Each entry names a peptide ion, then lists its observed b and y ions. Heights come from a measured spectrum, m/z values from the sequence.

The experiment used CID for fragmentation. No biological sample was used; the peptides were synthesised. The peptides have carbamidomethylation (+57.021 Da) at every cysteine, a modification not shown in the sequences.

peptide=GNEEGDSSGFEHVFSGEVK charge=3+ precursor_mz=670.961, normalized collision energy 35
188.116 [0.01] y3²⁺
246.181 [0.04] y2
260.142 [0.01] y5²⁺
301.114 [0.07] b3
375.224 [0.04] y3
383.211 [0.01] y7²⁺
430.157 [0.09] b4
432.245 [0.03] y4
451.740 [0.04] y8²⁺
487.178 [0.02] b5
516.261 [0.04] y9²⁺
519.277 [0.02] y5
589.796 [0.07] y10²⁺
602.205 [0.12] b6
618.306 [0.26] y11²⁺
623.734 [0.03] b12²⁺
661.822 [0.28] y12²⁺
666.346 [0.01] y6
689.237 [0.08] b7
705.338 [0.44] y13²⁺
762.852 [0.18] y14²⁺
765.414 [0.03] y7
776.269 [0.03] b8
791.363 [1.00] y15²⁺
833.291 [0.02] b9
855.884 [0.55] y16²⁺
883.350 [0.08] b17²⁺
902.473 [0.05] y8
920.405 [0.63] y17²⁺
932.885 [0.05] b18²⁺
977.427 [0.01] y18²⁺
980.359 [0.01] b10
1031.516 [0.01] y9
1109.402 [0.01] b11
1178.584 [0.01] y10
1235.605 [0.01] y11
1246.461 [0.01] b12
1322.638 [0.01] y12

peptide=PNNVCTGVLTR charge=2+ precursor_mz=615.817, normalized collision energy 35
175.119 [0.01] y1
212.103 [0.11] b2
273.174 [0.01] y5²⁺
276.167 [0.07] y2
326.146 [0.18] b3
389.251 [0.25] y3
403.713 [0.01] y7²⁺
425.214 [0.19] b4
453.247 [0.05] y8²⁺
488.319 [0.04] y4
510.269 [0.01] y9²⁺
545.341 [0.19] y5
567.290 [0.03] y10²⁺
585.245 [0.05] b5
646.388 [0.25] y6
686.293 [0.01] b6
743.314 [0.01] b7
806.419 [1.00] y7
842.383 [0.05] b8
905.487 [0.25] y8
955.467 [0.03] b9
1019.530 [0.30] y9
1056.514 [0.02] b10
1133.573 [0.08] y10

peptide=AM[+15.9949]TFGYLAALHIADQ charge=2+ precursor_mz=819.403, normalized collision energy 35
262.103 [0.09] y2
320.127 [0.07] b3
333.140 [0.03] y3
384.206 [0.01] y7²⁺
446.225 [0.08] y4
467.196 [0.06] b4
476.267 [0.01] y9²⁺
524.217 [0.04] b5
557.798 [0.01] y10²⁺
583.283 [0.54] y5
586.309 [0.01] y11²⁺
596.795 [0.08] b11²⁺
653.337 [0.09] b12²⁺
687.281 [0.16] b6
688.855 [0.17] b13²⁺
696.367 [0.39] y6
710.367 [0.06] y13²⁺
746.369 [1.00] b14²⁺
767.405 [0.79] y7
800.365 [0.24] b7
838.442 [0.64] y8
871.402 [0.27] b8
942.439 [0.18] b9
951.526 [0.57] y9
1055.523 [0.31] b10
1114.589 [0.19] y10
1171.611 [0.54] y11
1192.582 [0.22] b11
1305.666 [0.22] b12
1318.679 [0.19] y12
1376.703 [0.43] b13
1419.727 [0.31] y13
1491.730 [0.12] b14

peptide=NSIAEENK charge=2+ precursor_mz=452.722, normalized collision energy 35
147.113 [0.05] y1
202.082 [0.19] b2
260.124 [0.02] y4²⁺
261.156 [0.05] y2
315.166 [0.43] b3
352.185 [0.06] y6²⁺
386.203 [0.07] b4
390.198 [0.09] y3
395.701 [0.16] y7²⁺
515.246 [0.05] b5
519.241 [0.22] y4
590.278 [1.00] y5
644.289 [0.04] b6
703.362 [0.62] y6
758.332 [0.06] b7
790.394 [0.04] y7

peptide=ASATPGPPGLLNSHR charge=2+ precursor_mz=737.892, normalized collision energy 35
230.114 [0.01] b3
312.178 [0.01] y2
331.161 [0.04] b4
398.725 [0.01] y7²⁺
399.210 [0.02] y3
428.214 [0.01] b5
447.251 [0.01] y8²⁺
485.235 [0.02] b6
495.778 [0.26] y9²⁺
513.253 [0.05] y4
524.288 [0.04] y10²⁺
572.815 [1.00] y11²⁺
582.288 [0.03] b7
623.339 [0.13] y12²⁺
626.337 [0.03] y5
650.836 [0.03] b14²⁺
658.857 [0.01] y13²⁺
679.341 [0.01] b8
702.373 [0.03] y14²⁺
796.442 [0.02] y7
849.446 [0.01] b10
893.495 [0.05] y8
962.531 [0.02] b11
990.548 [0.11] y9
1047.569 [0.05] y10
1076.573 [0.01] b12
1144.622 [0.35] y11
1245.670 [0.01] y12
1300.664 [0.03] b14
1316.707 [0.01] y13

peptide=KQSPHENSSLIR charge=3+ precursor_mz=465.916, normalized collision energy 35
129.084 [0.01] b2²⁺
175.119 [0.06] y1
201.147 [0.01] y3²⁺
221.126 [0.01] b4²⁺
257.161 [0.01] b2
288.179 [0.07] y5²⁺
288.203 [0.07] y2
289.656 [0.12] b5²⁺
344.193 [0.01] b3
354.177 [0.11] b6²⁺
401.287 [0.09] y3
409.722 [0.04] y7²⁺
411.199 [0.09] b7²⁺
441.246 [0.02] b4
454.715 [1.00] b8²⁺
478.251 [0.33] y8²⁺
488.319 [0.12] y4
498.231 [0.02] b9²⁺
526.778 [0.14] y9²⁺
554.773 [0.03] b10²⁺
570.294 [0.29] y10²⁺
575.351 [0.16] y5
578.305 [0.09] b5
611.315 [0.03] b11²⁺
634.323 [0.24] y11²⁺
689.394 [0.26] y6
707.347 [0.01] b6
818.437 [0.15] y7
821.390 [0.01] b7
908.422 [0.01] b8
955.496 [0.01] y8
995.454 [0.01] b9
1052.548 [0.02] y9
1108.538 [0.01] b10
1139.580 [0.01] y10